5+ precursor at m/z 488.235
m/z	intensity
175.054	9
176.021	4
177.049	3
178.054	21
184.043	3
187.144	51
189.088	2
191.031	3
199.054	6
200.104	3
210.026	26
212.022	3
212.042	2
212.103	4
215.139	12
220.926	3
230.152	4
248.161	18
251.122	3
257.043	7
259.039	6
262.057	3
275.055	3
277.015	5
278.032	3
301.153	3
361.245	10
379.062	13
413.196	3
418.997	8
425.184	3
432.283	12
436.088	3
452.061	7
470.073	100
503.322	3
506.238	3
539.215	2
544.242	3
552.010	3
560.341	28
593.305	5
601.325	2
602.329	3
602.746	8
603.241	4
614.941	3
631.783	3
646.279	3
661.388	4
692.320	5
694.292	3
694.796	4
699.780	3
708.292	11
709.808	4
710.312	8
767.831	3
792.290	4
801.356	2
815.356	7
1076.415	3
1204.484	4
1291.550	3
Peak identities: [(248.161, "y2+ +TK"), (361.245, "y3+ +I"), (432.283, "y4+ +A"), (503.322, "y5+ +A"), (560.341, "y6+ +G"), (661.388, "y7+ +T"), (215.139, "b2+ +TL"), (709.808, "b12++"), (815.356, "b14++ +PN"), (230.152, "y2-H2O+"), (187.144, "a2+"), (200.104, "GAA internal"), (301.153, "TGAA internal"), (413.196, "FHQ internal")]
Peptide: TLDTAHHDDFHQPNFTGAAITK (prob. 90%)
Intensity explained: 32%
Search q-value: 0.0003

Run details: The sample material stems from Arabidopsis thaliana. The proteins had been digested by trypsin. The instrument used was Q Exactive.